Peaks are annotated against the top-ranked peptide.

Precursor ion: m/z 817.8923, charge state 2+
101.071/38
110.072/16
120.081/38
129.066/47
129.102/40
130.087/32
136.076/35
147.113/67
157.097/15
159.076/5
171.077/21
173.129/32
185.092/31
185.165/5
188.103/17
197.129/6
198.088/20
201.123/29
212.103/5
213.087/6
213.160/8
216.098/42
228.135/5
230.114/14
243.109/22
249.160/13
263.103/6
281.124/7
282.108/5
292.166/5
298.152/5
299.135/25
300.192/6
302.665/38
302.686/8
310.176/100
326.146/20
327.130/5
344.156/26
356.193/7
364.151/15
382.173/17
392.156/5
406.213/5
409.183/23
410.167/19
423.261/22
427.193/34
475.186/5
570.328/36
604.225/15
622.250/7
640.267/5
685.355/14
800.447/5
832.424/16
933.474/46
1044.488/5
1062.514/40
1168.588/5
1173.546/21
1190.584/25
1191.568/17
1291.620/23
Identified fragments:
y1	147.113
y2	310.176
y3	423.261
y4	570.328
y5	685.355
y6	832.424
y7	933.474
y8	1062.514
y9	1190.584
y10	1291.620
b2	129.066
b3	243.109
b4	344.156
y1-H2O	129.102
y1-NH3	130.087
y2-H2O	292.166
y9-NH3	1173.546
b4-H2O	326.146
b4-NH3	327.130
b5-H2O	427.193
a2	101.071
int(NT-CO)	188.103
int(NT-H2O)	198.088
int(TQ-H2O)	212.103
int(NT)	216.098
int(TQ)	230.114
int(FD)	263.103
int(TFD)	364.151
Imm-F	120.081
Imm-Y	136.076
Suggested sequence: GANTTQETFDFIYK (prob. 99%)
PTMs: none
Elemental formula: C74H107N17O25
Theoretical neutral mass: 1633.7624 Da
Mass error: +4.7 ppm
Bond coverage: 12 of 13
Measured neutral mass: 1633.770 Da
Order not fixed by the main ion series: G1-A2

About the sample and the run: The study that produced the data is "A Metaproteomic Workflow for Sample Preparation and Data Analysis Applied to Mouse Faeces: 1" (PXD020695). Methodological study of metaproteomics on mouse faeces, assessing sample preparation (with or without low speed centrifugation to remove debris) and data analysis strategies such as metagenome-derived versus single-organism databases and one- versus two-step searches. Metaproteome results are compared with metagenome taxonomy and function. Conditions of this sample: organism: mouse gut metagenome; material: faeces. Enzyme used for proteolysis: trypsin. Fragmentation was carried out by HCD, with Q Exactive HF as the instrument.